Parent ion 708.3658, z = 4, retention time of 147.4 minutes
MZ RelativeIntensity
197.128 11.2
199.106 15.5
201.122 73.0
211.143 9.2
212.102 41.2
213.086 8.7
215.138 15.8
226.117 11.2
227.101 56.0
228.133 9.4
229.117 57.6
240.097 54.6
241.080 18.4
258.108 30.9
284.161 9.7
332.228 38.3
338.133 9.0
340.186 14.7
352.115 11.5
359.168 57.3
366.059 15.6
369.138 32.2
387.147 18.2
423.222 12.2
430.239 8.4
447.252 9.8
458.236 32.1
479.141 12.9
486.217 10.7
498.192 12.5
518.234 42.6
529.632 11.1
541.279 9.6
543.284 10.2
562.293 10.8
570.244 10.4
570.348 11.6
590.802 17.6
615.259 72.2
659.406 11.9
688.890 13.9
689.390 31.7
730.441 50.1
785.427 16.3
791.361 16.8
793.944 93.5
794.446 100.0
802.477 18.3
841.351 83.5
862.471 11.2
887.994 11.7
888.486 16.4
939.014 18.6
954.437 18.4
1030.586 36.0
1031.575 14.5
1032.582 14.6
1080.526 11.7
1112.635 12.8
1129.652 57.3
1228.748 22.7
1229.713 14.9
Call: VEEQEPELTSTPN[+0.9840]FVVEVIKNDGKK
Match confidence: 40%
Could also be: VEEQEPELTSTPNFVVEVIKNDGKK with an M+1 precursor (prob. 5%)
Either deamidation, or the instrument picked a heavier isotope.
Measured neutral mass: 2829.434 Da
Peak identities under the best match:
m/z 794.446: y14++
m/z 841.351: b7
m/z 201.122: a2
m/z 615.259: b5
m/z 229.117: b2
m/z 1129.652: y10
m/z 227.101: EP internal
m/z 240.097: EQ-H2O internal
m/z 332.228: y3
m/z 1030.586: y9
m/z 369.138: EEQ-H2O internal
m/z 689.390: y6
m/z 258.108: EQ internal
m/z 939.014: y17++
m/z 954.437: b8
m/z 802.477: y7
m/z 387.147: EEQ internal
m/z 888.486: y16++
m/z 785.427: y14-H2O++
m/z 215.138: LT internal
m/z 199.106: TP internal
m/z 340.186: PEL internal
m/z 1112.635: y10-NH3
m/z 197.128: LT-H2O internal
m/z 486.217: b4
m/z 543.284: y5-H2O
m/z 447.252: y4
m/z 213.086: PN[+0.9840] internal

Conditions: The study covers Macaca mulatta and Rattus norvegicus. Conditions of this sample: material: dorsolateral prefrontal cortex; time: 15.5 years of age; age group: young; extract: heat-stable fraction, total lysate (unenriched). Digested with trypsin. Measured on Q Exactive.